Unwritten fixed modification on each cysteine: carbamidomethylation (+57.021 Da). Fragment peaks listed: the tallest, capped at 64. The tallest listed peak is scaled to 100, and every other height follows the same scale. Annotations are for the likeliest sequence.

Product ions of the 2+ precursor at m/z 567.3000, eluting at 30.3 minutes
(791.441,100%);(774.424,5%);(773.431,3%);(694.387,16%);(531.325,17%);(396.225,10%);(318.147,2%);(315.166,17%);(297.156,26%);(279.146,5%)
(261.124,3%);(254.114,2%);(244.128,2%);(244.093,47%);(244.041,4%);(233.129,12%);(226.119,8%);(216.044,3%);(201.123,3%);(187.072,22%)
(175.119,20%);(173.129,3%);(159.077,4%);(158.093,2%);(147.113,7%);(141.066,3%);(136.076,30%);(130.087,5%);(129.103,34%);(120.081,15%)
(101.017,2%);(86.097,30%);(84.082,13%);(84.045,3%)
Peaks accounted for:
175.119: y1 +R
531.325: y5
694.387: y6 +Y
791.441: y7 +P
396.225: y7(2+)
187.072: b2 +AD
244.093: b3 +G
158.093: y1-NH3
773.431: y7-H2O
159.077: a2
226.119: GSV-H2O internal
233.129: PY-CO internal
244.128: GSV internal
261.124: PY internal
318.147: PYG internal
86.097: imm L/I
136.076: imm Y
Assignment: ADGVPYGSVLR (99%)
Share of listed intensity explained: 69%; Cleavages seen: 6 of 10; Order not fixed by the main ion series: A1-D2, G7-L10

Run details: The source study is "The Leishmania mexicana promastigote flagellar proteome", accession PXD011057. The sample was obtained from Leishmania mexicana MHOM/GT/2001/U1103. Calcium shock and shearing, sucrose gradient centrifugation, 1% octylglucoside soluble/insoluble split; SDS-PAGE lanes cut into eight gel slices, TCEP/iodoacetamide, PNGase F deglycosylation, trypsin digestion, C18 desalting; Ultimate 3000 RSLCnano coupled to Q Exactive Orbitrap. The sample: run type: fraction series; time: promastigote stage; material: deflagellated cell bodies; extract: detergent-soluble (1% octylglucoside supernatant); fraction: gel slice 3. Proteins were subjected to digestion with trypsin. The instrument was Q Exactive.